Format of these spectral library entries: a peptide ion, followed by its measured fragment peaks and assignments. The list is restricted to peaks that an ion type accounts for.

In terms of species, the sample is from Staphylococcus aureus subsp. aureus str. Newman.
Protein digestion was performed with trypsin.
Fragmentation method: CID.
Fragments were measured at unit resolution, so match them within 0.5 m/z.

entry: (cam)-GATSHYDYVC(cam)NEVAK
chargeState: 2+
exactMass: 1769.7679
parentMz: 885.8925
mz_array: [317.21, 483.27, 493.15, 511.27, 512.43, 560.34, 656.33, 674.24, 675.37, 699.64, 703.44, 720.37, 721.40, 728.05, 789.32, 790.40, 793.52, 819.46, 820.43, 829.09, 877.13, 952.42, 953.48, 982.52, 983.54, 1051.45, 1052.54, 1097.50, 1098.49, 1211.55, 1212.54, 1260.58, 1261.67, 1325.67, 1454.56, 1455.71, 1484.76, 1485.67, 1553.62, 1554.72, 1624.76, 1625.68]
intensity_array: [90, 84, 126, 241, 73, 78, 105, 349, 117, 537, 72, 653, 155, 557, 457, 248, 599, 457, 187, 138, 681, 450, 227, 503, 234, 664, 283, 865, 391, 186, 93, 999, 562, 95, 243, 147, 107, 102, 410, 171, 173, 186]
assignment: ["y3", "a5", "b5-H2O", "b5", "b5 isotope", "y5", "b6-H2O", "b6", "b6 isotope", "y11++", "y6-NH3", "y6", "y6 isotope", "b12++", "b7", "b7 isotope", "y13++", "y7", "y7 isotope", "y14++", "precursor-H2O++", "b8", "b8 isotope", "y8", "y8 isotope", "b9", "b9 isotope", "y9", "y9 isotope", "b10", "b10 isotope", "y10", "y10 isotope", "b11", "b12", "b12 isotope", "y12", "y12 isotope", "b13", "b13 isotope", "b14", "b14 isotope"]
Reliability: 85%